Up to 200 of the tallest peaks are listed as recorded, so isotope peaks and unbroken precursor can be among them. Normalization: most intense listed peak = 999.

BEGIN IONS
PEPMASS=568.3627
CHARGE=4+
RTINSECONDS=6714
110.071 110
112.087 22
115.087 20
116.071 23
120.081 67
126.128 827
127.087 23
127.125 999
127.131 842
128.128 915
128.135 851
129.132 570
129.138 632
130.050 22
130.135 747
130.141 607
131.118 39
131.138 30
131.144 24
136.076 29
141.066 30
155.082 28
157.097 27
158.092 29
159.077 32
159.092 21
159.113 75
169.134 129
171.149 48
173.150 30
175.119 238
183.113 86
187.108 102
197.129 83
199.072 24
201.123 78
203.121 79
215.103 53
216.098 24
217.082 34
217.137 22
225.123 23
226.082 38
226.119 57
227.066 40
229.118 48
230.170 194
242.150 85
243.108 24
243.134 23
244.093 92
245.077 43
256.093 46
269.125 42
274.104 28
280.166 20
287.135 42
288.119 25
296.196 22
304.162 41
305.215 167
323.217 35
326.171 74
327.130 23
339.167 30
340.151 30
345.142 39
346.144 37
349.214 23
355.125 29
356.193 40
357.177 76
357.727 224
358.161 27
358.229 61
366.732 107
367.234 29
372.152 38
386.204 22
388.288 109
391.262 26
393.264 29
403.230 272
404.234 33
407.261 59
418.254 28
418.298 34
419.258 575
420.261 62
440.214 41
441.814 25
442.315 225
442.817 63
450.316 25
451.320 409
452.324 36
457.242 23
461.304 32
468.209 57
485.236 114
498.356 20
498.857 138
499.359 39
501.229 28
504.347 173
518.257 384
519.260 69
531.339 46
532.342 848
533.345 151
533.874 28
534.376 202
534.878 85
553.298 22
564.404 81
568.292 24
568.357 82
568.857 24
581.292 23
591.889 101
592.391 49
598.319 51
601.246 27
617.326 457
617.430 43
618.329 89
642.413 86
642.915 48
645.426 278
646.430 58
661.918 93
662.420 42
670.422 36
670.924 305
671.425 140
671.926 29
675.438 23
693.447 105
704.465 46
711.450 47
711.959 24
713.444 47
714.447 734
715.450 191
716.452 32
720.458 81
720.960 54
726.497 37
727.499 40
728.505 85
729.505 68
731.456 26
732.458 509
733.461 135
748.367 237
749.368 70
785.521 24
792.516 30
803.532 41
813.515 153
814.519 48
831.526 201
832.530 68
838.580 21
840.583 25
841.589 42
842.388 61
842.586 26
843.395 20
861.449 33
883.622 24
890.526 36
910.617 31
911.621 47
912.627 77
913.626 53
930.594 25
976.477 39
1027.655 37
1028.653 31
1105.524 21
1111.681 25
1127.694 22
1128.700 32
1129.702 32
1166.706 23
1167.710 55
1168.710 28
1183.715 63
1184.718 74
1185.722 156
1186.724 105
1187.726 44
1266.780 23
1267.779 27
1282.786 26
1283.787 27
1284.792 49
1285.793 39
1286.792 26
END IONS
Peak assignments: y1+ +K[+304.2071] = 451.320; y2+ +K[+304.2071] = 883.622; y2++ = 442.315; y3++ +L = 498.857; y4++ +A = 534.376; y5++ +D = 591.889; y6++ +T = 642.413; y7++ +G = 670.924; y8++ +V = 720.458; y10++ +SV = 813.515; b1+ +[+304.2071]-N = 419.258; b2+ +I = 532.342; b3+ +L = 645.426; b4+ +S = 732.458; b5+ +V = 831.526; b6+ +V = 930.594; y7-H2O++ = 661.918; y8-H2O++ = 711.450; b4-H2O+ = 714.447; a1+ = 391.262; a2+ = 504.347; a3+ = 617.430; a4+ = 704.465; a5+ = 803.532; int(GT-H2O) = 141.066; int(VG) = 157.097; int(GT) = 159.077; int(SV-CO) = 159.113; int(LS-H2O) = 183.113; int(SV) = 187.108; int(TD-H2O) = 199.072; int(LS) = 201.123; int(TD) = 217.082; int(GTD-H2O) = 256.093; int(GTD) = 274.104; int(TDA) = 288.119; int(GTDA) = 345.142; whole tag = 305.215; reporter = 126.128; reporter = 127.125; reporter = 127.131; reporter = 128.128; reporter = 128.135; reporter = 129.132; reporter = 129.138; reporter = 130.135; reporter = 130.141; reporter = 131.138; reporter = 131.144; b1+ 13C = 420.261; y2++ 13C = 442.817; y1+ 13C = 452.324; y3++ 13C = 499.359; b2+ 13C = 533.345; y4++ 13C = 534.878; y5++ 13C = 592.391; y6++ 13C = 642.915; b3+ 13C = 646.430; y7-H2O++ 13C = 662.420; y7++ 13C = 671.425; y7++ 13C2 = 671.926; b4-H2O+ 13C = 715.450; b4-H2O+ 13C2 = 716.452; y8++ 13C = 720.960; b4+ 13C = 733.461; b5+ 13C = 832.530
Peptide call: [+304.2071]-NILSVVGTDALK[+304.2071]K[+304.2071], probability 99%
Mods: a TMTpro tag on the N-terminus, a TMTpro tag on K12 and a TMTpro tag on K13
Elemental formula: C84[13C]21H183N19[15N]6O28
Calculated monoisotopic mass: 2269.4191 Da
Mass error: +1.1 ppm
Bonds covered: 12 of 12
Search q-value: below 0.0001
Protein's organism: Homo sapiens
Observed mass: 2269.422 Da
Order not fixed by the main ion series: none

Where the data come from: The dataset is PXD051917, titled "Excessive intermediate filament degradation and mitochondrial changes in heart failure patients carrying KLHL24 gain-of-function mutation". Sampled organism(s): Homo sapiens. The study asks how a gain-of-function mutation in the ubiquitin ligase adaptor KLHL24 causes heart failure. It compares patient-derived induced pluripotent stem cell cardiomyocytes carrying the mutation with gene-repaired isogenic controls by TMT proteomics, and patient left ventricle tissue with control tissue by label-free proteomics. Digestion was done with trypsin. Precursors were fragmented using HCD; instrument: Orbitrap Exploris 480.